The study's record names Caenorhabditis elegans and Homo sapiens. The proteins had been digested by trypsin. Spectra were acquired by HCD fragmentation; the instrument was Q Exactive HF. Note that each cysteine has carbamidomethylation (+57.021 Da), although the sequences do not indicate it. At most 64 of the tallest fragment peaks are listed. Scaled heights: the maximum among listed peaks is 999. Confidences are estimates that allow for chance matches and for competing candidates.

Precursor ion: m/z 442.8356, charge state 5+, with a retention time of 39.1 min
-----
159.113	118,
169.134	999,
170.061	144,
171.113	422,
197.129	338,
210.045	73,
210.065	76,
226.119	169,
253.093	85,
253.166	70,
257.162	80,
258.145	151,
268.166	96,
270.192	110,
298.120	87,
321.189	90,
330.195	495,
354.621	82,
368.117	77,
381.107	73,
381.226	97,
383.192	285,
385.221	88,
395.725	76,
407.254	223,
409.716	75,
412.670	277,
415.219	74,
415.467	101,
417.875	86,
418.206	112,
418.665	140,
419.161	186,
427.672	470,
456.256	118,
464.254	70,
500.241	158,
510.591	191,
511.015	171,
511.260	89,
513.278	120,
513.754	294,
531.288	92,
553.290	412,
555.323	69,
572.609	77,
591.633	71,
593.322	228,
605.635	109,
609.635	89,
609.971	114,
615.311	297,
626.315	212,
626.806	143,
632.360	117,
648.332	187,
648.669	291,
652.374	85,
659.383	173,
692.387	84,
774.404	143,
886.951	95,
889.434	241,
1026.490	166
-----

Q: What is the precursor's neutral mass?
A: The calculation (m/z − 1.00728) × 5 returns 2209.142 Da.

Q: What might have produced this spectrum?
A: AVPVADLRHPQHDDERVQK, probability 99%

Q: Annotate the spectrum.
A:
| m/z | ion |
|---|---|
| 330.195 | y_5^2+ |
| 171.113 | b_2 |
| 553.290 | b_6 |
| 615.311 | y_15^3+ |
| 513.754 | y_8^2+ |
| 648.669 | y_16^3+ iso1 |
| 383.192 | int. PVAD |
| 889.434 | y_7 |
| 407.254 | int. LRH |
| 626.315 | y_10^2+ |
| 648.332 | y_16^3+ |
| 659.383 | y_5 |
| 1026.490 | y_8 |
| 500.241 | int. HPQH |
| 258.145 | y_2-NH3 |
| 774.404 | y_6 |
| 513.278 | int. ERVQ |
| 456.256 | int. ADLR |
| 418.206 | y_10^3+ iso1 |
| 268.166 | b_3 |
| 886.951 | y_14^2+ |
| 321.189 | y_5-H2O^2+ |
| 385.221 | int. DLR |
| 417.875 | y_10^3+ |
| 652.374 | int. PVADLR |
| 257.162 | y_4-NH3^2+ |
| 368.117 | int. HDD |
| 591.633 | y_14^3+ |